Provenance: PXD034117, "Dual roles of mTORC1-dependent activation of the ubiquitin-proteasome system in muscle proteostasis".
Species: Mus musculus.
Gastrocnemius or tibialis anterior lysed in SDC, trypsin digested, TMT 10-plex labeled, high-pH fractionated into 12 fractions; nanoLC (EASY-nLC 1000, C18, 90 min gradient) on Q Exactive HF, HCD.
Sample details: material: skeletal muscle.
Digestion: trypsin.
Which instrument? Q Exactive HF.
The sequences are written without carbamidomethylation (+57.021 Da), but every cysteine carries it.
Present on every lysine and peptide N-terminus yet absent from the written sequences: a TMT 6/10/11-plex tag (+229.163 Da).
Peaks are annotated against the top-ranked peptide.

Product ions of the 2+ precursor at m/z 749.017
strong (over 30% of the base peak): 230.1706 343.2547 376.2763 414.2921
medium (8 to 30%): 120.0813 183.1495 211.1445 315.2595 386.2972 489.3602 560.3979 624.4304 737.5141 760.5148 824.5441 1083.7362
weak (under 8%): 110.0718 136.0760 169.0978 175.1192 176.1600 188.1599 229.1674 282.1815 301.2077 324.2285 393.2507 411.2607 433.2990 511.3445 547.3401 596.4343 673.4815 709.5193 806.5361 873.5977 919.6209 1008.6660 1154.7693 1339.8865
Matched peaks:
y1	376.2763
y2	489.3602
y3	560.3979
y4	673.4815
y5	760.5148
y6	873.5977
y8	1083.7362
y9	1154.7693
b1	343.2547
b2	414.2921
b3	511.3445
b4	624.4304
b5	737.5141
b6	824.5441
b8	1008.6660
b6-H2O	806.5361
b7-H2O	919.6209
a1	315.2595
a2	386.2972
a4	596.4343
a5	709.5193
int AP	169.0978
int PL-CO	183.1495
int PL	211.1445
int APL	282.1815
int PLI	324.2285
int PLIS	411.2607
cleaved tag	230.1706
Rank 1: LAPLISIALK (99%)
Mods: only the fixed ones; Calculated mass: 1496.0107 Da; Backbone bonds with an ion: 9 of 9; Organism: Mus musculus; Measured neutral mass: 1496.019 Da; Termini: one end was not made by the enzyme; Order not shown by the fragments: none